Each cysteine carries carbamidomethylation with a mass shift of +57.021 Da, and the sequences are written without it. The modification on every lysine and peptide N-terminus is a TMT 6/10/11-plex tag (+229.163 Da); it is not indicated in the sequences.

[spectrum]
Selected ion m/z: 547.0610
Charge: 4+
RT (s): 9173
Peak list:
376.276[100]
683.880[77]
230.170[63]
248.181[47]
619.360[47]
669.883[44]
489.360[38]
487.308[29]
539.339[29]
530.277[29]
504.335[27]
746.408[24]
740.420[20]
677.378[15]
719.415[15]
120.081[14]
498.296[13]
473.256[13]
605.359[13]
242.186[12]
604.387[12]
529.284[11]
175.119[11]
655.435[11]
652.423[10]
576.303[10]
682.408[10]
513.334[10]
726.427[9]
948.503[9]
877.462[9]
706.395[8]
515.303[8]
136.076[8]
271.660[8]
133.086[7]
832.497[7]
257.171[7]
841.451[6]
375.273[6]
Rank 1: GGEGPLVRLEELSDQK
Est. probability: 99%
Elemental formula: C89[13C]8H163N23[15N]2O31
Calculated monoisotopic mass: 2184.2156 Da
Source protein: Inositol 1,4,5-trisphosphate-gated calcium channel ITPR3 (ITPR3, Q14573)
Location: 530-545
Neutral mass: 2184.215 Da
Order taken from the database: G1-E3, P5-L6, V7-R8, L9-E11
Marked peaks: y1 376.276, y2 504.335, y3 619.360, y4 706.395, b3 473.256, b4 530.277, b6 740.420, b8²⁺ 498.296, b11²⁺ 683.880, b14²⁺ 841.451, y2-NH3 487.308, cleaved tag 230.170

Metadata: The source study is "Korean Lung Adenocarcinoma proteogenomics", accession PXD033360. The sample comes from Homo sapiens. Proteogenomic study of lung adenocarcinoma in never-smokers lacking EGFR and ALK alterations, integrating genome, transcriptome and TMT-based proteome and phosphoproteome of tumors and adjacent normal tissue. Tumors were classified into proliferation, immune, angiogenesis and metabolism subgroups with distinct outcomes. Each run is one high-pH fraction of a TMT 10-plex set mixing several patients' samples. Recorded for this sample: material: lung tissue; clinical group: never-smoker lung adenocarcinoma without EGFR or ALK alteration; extract: tryptic peptides, high-pH reversed-phase fraction, global proteome; fraction: 8. Digestion protease: trypsin. Instrument used: Q Exactive. Fragmentation used: HCD.